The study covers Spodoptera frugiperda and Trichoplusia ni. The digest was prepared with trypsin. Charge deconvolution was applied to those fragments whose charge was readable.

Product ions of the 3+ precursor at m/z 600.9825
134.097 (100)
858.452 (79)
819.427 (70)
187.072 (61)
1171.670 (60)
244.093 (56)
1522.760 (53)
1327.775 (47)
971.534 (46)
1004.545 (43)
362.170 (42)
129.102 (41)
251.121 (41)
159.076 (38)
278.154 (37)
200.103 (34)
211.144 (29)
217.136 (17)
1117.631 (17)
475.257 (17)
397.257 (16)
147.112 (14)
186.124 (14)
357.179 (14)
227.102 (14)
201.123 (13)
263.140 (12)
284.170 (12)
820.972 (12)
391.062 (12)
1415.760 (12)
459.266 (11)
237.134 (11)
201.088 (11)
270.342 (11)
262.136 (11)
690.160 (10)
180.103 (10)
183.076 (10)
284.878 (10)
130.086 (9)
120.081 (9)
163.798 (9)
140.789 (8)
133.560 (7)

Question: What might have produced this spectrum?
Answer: GEAQMISLLTC[Carbamidomethyl]TVIHK (0.99)

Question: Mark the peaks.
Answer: y1-18 = 129.102; y1-17 = 130.086; y1 = 147.112; a2 = 159.076; b2 = 187.072; y2 = 284.170; y3 = 397.257; y7 = 858.452; y8 = 971.534; y10 = 1171.670; y12 = 1415.760

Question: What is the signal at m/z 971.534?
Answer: m/z 971.534 is labelled y8, which refers to the last 8 residues (LTCTVIHK), charge 1+.

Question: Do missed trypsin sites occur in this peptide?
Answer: No.